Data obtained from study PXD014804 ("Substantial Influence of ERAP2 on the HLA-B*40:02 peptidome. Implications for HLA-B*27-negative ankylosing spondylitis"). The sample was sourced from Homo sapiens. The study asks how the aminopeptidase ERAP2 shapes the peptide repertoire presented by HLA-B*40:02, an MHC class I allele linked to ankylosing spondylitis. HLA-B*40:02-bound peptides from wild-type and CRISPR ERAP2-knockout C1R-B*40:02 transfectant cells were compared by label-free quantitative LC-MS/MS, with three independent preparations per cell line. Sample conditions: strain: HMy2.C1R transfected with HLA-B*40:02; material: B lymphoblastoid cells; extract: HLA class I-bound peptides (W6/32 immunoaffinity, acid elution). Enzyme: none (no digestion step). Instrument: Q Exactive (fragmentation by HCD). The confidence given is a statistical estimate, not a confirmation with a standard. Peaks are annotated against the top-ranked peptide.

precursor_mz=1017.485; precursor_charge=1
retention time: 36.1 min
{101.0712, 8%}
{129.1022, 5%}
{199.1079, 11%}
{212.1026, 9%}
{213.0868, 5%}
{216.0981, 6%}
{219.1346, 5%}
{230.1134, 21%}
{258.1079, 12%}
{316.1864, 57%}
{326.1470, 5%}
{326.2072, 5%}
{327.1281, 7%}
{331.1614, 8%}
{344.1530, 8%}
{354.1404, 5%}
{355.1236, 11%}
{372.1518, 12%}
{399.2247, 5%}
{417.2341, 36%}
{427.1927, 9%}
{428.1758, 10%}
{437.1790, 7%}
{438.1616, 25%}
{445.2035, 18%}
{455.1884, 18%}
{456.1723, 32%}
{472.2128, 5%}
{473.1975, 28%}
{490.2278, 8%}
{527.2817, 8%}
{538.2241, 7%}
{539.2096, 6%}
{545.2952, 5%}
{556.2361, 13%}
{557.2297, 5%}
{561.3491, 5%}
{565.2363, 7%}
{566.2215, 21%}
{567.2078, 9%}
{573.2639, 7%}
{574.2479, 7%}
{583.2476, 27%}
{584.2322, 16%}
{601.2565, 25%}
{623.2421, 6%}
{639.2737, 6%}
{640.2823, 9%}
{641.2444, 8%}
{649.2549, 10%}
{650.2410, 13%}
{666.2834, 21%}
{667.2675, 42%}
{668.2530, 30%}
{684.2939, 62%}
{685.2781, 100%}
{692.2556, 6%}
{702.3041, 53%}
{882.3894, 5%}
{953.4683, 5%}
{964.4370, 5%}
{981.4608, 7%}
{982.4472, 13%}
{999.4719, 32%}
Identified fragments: {"a1": 101.0712, "int(TP)": 199.1079, "int(NT)": 216.0981, "y2": 219.1346, "a2": 230.1134, "b2": 258.1079, "y3": 316.1864, "int(TQT)": 331.1614, "a3": 344.1530, "b3": 372.1518, "y4-H2O": 399.2247, "y4": 417.2341, "a4": 445.2035, "b4-H2O": 455.1884, "b4-NH3": 456.1723, "b4": 473.1975, "y5-H2O": 527.2817, "y5": 545.2952, "a5": 573.2639, "b5-H2O": 583.2476, "b5-NH3": 584.2322, "b5": 601.2565, "b6-H2O": 684.2939, "b6-NH3": 685.2781, "b6": 702.3041, "b8-H2O": 882.3894, "prec-H2O": 999.4719}
Sequence: QENTQTPTV
Assignment confidence: 99%
Elemental formula: C41H68N12O18; Monoisotopic mass: 1016.4775 Da; Cleavages seen: 6 of 8; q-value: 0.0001; Order taken from the database: Q1-E2, T8-V9